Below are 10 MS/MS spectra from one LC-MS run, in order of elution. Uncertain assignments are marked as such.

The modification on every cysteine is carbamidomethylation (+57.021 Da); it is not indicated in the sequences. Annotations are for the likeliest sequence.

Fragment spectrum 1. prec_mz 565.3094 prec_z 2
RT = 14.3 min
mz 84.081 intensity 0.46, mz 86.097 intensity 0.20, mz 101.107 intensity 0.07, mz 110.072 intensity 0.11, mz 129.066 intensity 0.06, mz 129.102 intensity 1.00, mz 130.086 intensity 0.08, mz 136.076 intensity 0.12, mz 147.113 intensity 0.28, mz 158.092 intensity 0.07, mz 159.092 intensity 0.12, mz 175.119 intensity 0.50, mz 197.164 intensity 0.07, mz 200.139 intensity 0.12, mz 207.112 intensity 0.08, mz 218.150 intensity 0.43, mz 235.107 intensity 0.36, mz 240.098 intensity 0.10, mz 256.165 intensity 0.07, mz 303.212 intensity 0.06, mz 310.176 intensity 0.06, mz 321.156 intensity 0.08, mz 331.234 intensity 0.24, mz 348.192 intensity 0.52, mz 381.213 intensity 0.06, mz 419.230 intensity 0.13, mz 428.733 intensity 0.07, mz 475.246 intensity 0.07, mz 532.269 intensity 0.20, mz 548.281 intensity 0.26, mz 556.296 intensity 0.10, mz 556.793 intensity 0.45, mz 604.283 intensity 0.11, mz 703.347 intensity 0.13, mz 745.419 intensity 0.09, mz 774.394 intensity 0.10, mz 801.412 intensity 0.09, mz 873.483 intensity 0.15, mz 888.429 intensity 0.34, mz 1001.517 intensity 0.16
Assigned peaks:
m/z 175.119: y1 +R
m/z 475.246: y3 +YH
m/z 604.283: y4 +E
m/z 703.347: y5 +V
m/z 774.394: y6 +A
m/z 888.429: y7 +N
m/z 1001.517: y8 +L
m/z 158.092: y1-NH3
m/z 801.412: b7-NH3
m/z 101.107: a1
m/z 556.296: precursor-H2O(2+)
m/z 556.793: precursor-NH3(2+)
m/z 84.081: immonium K-NH3
m/z 86.097: immonium L/I
m/z 110.072: immonium H
m/z 136.076: immonium Y
Proposed peptide: KLNAVEYHR
Reliability: confident, 98%
Not ruled out: nothing close
Monoisotopic mass: 1128.6040 Da; Bonds covered: 7 of 8; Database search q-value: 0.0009; Order not shown by the fragments: Y7-H8

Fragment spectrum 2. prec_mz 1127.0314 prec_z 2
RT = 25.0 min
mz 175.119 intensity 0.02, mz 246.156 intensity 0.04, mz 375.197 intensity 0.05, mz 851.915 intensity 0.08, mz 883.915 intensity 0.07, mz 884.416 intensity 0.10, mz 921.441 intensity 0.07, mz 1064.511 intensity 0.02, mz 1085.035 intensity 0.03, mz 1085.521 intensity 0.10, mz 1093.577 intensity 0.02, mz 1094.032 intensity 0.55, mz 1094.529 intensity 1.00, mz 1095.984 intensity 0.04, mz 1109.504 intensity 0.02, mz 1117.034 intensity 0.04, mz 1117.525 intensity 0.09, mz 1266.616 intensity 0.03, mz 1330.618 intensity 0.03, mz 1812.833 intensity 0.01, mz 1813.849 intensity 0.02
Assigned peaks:
m/z 175.119: y1 +R
m/z 246.156: y2 +A
m/z 375.197: y3 +E
m/z 1330.618: y11
m/z 883.915: y15(2+)
m/z 921.441: b9
m/z 1266.616: y11-CH4SO
m/z 851.915: y15-CH4SO(2+)
m/z 1094.032: precursor-CH4SO(2+)
m/z 1117.525: precursor-NH3(2+)
m/z 884.416: y15(2+) 13C
m/z 1094.529: precursor-CH4SO(2+) 13C
Proposed peptide: AANLDAIHDTVHEM[+15.9949]ARDEAR selected as M+2
Reliability: probable, 85%
Not ruled out: nothing close
Monoisotopic mass: 2250.0447 Da; Bonds covered: 5 of 19; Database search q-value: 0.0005; Order not shown by the fragments: A1-D5, A6-D9, T10-D17

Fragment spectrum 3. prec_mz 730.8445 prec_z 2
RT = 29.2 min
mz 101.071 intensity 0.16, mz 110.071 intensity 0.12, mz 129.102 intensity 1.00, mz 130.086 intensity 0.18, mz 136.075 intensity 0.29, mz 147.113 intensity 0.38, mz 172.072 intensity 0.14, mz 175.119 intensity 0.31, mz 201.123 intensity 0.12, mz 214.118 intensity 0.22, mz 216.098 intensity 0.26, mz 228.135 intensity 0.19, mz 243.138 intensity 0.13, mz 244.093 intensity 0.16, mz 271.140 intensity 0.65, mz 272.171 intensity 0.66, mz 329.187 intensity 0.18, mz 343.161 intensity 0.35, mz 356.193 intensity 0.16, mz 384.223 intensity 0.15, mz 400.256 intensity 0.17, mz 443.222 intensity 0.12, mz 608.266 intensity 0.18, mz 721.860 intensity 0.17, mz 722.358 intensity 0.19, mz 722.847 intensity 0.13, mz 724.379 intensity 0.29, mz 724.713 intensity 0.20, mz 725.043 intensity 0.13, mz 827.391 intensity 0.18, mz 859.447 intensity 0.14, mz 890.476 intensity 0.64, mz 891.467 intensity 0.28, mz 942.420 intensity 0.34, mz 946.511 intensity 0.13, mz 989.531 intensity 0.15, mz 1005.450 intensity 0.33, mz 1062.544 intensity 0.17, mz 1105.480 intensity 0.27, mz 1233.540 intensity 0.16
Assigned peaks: -
Proposed peptide: no confident match

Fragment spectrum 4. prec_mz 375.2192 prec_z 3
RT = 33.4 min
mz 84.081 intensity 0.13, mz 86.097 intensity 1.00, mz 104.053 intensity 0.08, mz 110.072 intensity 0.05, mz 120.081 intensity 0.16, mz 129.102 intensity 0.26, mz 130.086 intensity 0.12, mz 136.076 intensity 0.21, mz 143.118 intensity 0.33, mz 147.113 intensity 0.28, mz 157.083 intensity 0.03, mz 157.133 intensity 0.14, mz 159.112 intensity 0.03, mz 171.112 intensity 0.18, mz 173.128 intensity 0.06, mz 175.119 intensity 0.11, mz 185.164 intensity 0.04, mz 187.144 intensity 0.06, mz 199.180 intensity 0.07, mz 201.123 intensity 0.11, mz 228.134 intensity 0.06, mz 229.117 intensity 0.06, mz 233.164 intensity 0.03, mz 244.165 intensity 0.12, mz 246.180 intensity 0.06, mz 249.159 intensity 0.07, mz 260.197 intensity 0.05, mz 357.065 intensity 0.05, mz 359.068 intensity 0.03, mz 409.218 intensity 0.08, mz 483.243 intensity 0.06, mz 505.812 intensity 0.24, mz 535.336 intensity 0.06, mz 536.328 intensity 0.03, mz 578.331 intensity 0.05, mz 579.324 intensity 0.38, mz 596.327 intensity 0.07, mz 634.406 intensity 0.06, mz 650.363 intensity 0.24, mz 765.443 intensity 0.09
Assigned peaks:
m/z 175.119: y1 +R
m/z 483.243: y4 +HNG
m/z 596.327: y5 +I
m/z 157.133: a2
m/z 86.097: immonium L/I
m/z 110.072: immonium H
Proposed peptide: AIDLIIHNGR selected as M+2
Reliability: unlikely, 35%
Not ruled out: nothing close

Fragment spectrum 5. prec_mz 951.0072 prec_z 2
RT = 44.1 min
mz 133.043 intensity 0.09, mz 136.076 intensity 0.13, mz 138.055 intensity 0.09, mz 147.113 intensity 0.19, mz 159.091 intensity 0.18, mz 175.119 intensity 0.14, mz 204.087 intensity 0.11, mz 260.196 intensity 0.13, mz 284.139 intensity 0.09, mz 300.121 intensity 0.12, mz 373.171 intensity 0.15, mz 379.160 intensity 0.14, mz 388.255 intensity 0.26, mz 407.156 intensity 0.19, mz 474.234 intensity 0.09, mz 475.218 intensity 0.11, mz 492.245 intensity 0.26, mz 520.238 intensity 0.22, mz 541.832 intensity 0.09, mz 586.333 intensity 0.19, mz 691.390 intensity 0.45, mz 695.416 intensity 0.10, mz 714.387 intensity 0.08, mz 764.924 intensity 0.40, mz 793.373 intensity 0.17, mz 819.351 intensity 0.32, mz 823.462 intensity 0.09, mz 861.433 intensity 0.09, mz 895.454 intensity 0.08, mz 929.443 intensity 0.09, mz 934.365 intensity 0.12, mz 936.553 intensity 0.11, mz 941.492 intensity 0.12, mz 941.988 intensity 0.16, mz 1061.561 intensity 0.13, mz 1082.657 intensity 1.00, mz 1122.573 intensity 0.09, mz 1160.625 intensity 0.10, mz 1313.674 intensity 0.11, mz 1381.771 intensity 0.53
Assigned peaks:
m/z 147.113: y1 +K
m/z 260.196: y2 +I
m/z 388.255: y4 +GA
m/z 1082.657: y10
m/z 541.832: y10(2+)
m/z 941.492: precursor-NH3(2+)
m/z 941.988: precursor-NH3(2+) 13C
Proposed peptide: IGADFPTDPKEQLVGAIK selected as M+2
Reliability: possible, 50%
Not ruled out: nothing close

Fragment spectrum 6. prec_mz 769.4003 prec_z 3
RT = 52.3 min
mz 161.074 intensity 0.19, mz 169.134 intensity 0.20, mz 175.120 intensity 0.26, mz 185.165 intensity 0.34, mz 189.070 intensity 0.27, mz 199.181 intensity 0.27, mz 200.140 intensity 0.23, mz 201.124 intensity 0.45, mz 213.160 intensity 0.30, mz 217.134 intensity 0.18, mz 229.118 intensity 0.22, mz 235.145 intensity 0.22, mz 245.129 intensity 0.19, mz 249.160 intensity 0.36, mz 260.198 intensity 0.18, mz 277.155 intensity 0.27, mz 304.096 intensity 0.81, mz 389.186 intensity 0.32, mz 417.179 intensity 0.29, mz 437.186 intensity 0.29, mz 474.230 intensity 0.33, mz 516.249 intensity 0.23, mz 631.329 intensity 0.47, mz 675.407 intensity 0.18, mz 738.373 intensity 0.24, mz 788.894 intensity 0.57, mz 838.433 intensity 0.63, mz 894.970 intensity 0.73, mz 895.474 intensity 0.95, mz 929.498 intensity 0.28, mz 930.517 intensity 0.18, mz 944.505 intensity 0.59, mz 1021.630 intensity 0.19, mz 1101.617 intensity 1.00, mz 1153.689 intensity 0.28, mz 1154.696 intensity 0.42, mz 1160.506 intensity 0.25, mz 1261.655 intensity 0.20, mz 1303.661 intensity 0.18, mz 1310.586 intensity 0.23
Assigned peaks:
m/z 260.198: y2 +LK
m/z 1303.661: y11
m/z 738.373: y13(2+) +TA
m/z 788.894: y14(2+) +T
m/z 838.433: y15(2+) +V
m/z 894.970: y16(2+) +I
m/z 944.505: y17(2+) +V
m/z 189.070: b2 +GM
m/z 304.096: b3 +D
m/z 417.179: b4 +I
m/z 516.249: b5 +V
m/z 161.074: a2
m/z 389.186: a4
m/z 895.474: y16(2+) 13C
Proposed peptide: GMDIVIVTTANTDEEGRELLK selected as M+2
Reliability: probable, 90%
Not ruled out: nothing close
Monoisotopic mass: 2303.1679 Da; Bonds covered: 9 of 20; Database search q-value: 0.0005; Order not shown by the fragments: G1-M2, T9-A10, N11-L19, L20-K21

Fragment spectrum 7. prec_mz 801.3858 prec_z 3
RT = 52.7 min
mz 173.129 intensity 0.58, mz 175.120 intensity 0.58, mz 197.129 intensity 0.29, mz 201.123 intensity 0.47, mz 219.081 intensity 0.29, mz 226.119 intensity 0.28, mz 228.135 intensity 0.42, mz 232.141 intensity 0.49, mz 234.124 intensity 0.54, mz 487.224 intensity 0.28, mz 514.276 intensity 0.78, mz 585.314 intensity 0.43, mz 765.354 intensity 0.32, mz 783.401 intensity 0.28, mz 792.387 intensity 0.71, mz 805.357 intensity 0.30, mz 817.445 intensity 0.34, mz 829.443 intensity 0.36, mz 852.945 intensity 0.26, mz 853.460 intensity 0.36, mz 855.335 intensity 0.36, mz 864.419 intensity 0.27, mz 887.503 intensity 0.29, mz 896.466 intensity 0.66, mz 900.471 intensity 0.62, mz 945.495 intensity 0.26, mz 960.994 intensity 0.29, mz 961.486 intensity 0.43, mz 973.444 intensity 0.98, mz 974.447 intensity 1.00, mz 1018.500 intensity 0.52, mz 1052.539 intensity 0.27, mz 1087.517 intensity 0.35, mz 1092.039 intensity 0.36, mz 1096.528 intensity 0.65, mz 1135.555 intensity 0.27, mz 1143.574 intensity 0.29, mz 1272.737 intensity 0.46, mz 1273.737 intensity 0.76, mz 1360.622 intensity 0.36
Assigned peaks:
m/z 175.120: y1 +R
m/z 887.503: y8
m/z 817.445: y14(2+)
m/z 852.945: y15(2+) +A
m/z 896.466: y16(2+) +S
m/z 960.994: y17(2+) +E
m/z 1018.500: y18(2+) +D
m/z 1092.039: y19(2+) +F
m/z 1135.555: y20(2+) +S
m/z 219.081: b2 +MS
Proposed peptide: MSFDESALDENFKAVADEVKR selected as M+1
Reliability: probable, 90%
Not ruled out: nothing close
Monoisotopic mass: 2400.1267 Da; Bonds covered: 9 of 20; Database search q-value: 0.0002; Order not shown by the fragments: L8-K13, A14-K20

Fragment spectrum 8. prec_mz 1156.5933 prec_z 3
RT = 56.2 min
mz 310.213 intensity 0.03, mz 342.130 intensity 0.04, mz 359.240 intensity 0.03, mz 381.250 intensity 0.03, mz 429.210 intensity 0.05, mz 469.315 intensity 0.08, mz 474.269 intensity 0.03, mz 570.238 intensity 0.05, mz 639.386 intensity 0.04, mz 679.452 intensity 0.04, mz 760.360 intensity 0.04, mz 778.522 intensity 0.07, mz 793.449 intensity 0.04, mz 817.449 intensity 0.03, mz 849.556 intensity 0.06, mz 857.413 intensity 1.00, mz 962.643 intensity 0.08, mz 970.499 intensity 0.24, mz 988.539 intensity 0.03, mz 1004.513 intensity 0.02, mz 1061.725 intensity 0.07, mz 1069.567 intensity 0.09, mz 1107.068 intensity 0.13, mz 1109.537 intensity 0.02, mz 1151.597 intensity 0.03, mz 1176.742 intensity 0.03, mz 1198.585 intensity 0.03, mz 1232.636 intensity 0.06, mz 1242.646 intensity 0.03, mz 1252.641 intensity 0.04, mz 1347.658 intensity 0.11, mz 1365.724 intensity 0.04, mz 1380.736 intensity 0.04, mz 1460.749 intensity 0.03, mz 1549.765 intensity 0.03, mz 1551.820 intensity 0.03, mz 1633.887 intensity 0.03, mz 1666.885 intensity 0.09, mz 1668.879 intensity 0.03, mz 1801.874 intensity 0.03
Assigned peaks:
m/z 1109.537: y9
m/z 1549.765: y13
m/z 1107.068: y20(2+)
m/z 1242.646: y23(2+) +ASL
m/z 1198.585: y22-NH3(2+)
Proposed peptide: SAQLGDAVQLASLPPAGDILPNKTPCYITGWGR selected as M+1
Reliability: unlikely, 15%
Not ruled out: SAQ[+0.9840]LGDAVQLASLPPAGDILPNKTPCYITGWGR (unlikely, 10%); SAQLGDAVQ[+0.9840]LASLPPAGDILPNKTPCYITGWGR (unlikely, 10%)

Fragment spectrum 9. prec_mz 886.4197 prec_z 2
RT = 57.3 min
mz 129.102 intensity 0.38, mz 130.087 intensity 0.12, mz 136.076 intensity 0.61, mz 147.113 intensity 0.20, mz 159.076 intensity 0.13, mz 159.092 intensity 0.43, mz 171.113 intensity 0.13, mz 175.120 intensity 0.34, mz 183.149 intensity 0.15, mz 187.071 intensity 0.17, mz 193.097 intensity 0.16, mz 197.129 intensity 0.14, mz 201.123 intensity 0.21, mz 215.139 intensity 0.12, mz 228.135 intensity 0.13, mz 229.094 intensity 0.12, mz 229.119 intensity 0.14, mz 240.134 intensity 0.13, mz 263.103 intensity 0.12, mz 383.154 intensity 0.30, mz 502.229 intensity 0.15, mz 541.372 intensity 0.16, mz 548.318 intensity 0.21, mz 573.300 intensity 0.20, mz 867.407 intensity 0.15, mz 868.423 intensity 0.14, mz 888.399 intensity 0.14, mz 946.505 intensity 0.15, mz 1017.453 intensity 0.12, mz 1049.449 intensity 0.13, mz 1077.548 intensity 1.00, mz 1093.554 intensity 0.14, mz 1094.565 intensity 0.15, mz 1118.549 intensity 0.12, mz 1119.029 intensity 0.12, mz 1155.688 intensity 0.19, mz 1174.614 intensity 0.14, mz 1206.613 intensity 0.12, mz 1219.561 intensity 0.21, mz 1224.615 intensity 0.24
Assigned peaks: -
Proposed peptide: no reliable match

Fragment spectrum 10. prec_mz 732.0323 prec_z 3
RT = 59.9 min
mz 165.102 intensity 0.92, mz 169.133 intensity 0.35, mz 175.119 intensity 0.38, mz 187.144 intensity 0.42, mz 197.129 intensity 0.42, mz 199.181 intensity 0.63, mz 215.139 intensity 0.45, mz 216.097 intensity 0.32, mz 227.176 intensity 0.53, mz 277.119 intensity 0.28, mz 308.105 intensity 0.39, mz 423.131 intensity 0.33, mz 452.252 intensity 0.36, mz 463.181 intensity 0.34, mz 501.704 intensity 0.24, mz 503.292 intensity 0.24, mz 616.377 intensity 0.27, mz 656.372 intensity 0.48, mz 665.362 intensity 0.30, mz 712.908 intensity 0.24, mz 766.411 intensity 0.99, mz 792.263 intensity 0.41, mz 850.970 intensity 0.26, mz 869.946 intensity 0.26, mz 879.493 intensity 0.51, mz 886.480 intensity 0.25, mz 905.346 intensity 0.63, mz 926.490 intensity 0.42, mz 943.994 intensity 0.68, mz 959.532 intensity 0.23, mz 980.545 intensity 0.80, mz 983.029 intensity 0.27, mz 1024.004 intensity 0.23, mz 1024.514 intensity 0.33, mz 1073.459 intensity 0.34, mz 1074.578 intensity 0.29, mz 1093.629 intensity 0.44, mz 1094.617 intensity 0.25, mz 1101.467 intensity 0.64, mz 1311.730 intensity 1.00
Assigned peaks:
m/z 452.252: y4
m/z 665.362: y6 +NV
m/z 766.411: y7 +T
m/z 879.493: y8 +L
m/z 980.545: y9 +T
m/z 1093.629: y10 +L
m/z 850.970: y15(2+)
m/z 886.480: y16(2+) +A
m/z 943.994: y17(2+) +D
m/z 1024.004: y18(2+) +C
m/z 308.105: b2 +FC
m/z 423.131: b3 +D
m/z 792.263: b6 +AFE[+21.9819]
m/z 905.346: b7 +I
m/z 1101.467: b9 +PV
m/z 169.133: PV-CO internal
m/z 187.144: LT-CO internal
m/z 197.129: PV internal
m/z 215.139: LT internal
m/z 216.097: TN internal
m/z 1024.514: y18(2+) 13C
Proposed peptide: FCDAFEIPVLTLTNVTGFK, carrying a sodium ion in place of a proton (+21.982 Da) at an undetermined site
Reliability: probable, 90%
Not ruled out: nothing close

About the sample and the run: enzyme=trypsin.